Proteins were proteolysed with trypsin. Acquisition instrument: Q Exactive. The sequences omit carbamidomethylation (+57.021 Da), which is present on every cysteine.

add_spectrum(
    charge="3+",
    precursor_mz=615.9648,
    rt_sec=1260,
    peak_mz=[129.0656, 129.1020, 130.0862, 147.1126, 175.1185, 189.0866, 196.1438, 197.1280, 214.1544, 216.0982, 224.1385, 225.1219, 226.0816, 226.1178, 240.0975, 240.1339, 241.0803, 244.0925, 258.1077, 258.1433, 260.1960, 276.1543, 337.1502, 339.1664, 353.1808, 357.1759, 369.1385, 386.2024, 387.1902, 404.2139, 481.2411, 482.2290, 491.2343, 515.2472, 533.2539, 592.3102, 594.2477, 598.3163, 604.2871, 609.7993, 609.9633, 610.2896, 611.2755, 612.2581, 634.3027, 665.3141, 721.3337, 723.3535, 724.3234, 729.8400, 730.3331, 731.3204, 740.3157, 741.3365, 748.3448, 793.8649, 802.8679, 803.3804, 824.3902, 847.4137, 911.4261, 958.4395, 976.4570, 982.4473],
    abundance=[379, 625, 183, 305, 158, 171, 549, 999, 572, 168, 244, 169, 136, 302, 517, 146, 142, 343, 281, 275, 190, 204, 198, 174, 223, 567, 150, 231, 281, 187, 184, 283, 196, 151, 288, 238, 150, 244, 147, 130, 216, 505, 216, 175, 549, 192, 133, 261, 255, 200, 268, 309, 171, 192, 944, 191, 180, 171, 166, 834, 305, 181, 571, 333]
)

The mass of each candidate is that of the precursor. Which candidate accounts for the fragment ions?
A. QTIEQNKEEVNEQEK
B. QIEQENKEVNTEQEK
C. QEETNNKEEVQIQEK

B
b and y ions matched: 4 for A, 10 for B and 4 for C.

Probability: 0.99
Fragment ions: y6 = 748.3448; y7 = 847.4137; y1-18 = 129.1020; a2 = 214.1544; y8 = 976.4570; y5 = 634.3027; internal-EQ-18 = 240.0975; precursor-17^3 = 610.2896; internal-EN = 244.0925; b8-17 = 982.4473; y6-17 = 731.3204; y1 = 147.1126; y4 = 533.2539; internal-EQ = 258.1077; y3-17 = 387.1902; y2-18 = 258.1433; y6-18 = 730.3331; b6-18 = 724.3234; b2-18 = 224.1385; y3-18 = 386.2024; b3-18 = 353.1808; precursor-18^3 = 609.9633; y2 = 276.1543; y12-17^2 = 729.8400; b8-18^2 = 491.2343; y11-18^2 = 665.3141; y13-18^2 = 793.8649; y3 = 404.2139; b4-18 = 481.2411; y1-17 = 130.0862; y8-18 = 958.4395; y13^2 = 802.8679; b2-17 = 225.1219; internal-NT = 216.0982; y4-18 = 515.2472; internal-EN-18 = 226.0816; y10^2 = 609.7993